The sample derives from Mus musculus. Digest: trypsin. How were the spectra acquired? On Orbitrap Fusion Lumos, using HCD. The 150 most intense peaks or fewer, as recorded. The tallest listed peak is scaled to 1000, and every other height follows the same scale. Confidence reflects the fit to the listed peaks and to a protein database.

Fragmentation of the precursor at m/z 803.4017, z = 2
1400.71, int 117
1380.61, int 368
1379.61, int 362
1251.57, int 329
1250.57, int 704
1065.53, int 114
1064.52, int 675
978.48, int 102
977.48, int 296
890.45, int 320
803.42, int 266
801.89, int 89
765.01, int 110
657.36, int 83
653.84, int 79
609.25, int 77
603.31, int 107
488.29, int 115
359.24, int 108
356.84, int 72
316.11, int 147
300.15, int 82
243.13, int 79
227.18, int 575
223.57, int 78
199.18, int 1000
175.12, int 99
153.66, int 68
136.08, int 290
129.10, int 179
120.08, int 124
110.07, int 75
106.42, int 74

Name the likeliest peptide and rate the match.
#1 LLEGESSSSLDEAIR (99%)

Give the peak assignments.
175.12 [y1], 199.18 [a2], 227.18 [b2], 243.13 [int LE], 300.15 [int LEG], 316.11 [int EGE], 359.24 [y3], 488.29 [y4], 603.31 [y5], 890.45 [y8], 977.48 [y9], 978.48 [y9 isotope], 1064.52 [y10], 1065.53 [y10 isotope], 1250.57 [y12], 1251.57 [y12 isotope], 1379.61 [y13], 1380.61 [y13 isotope]

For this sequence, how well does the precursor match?
We calculate m/z 803.4019, so the error is -0.3 ppm.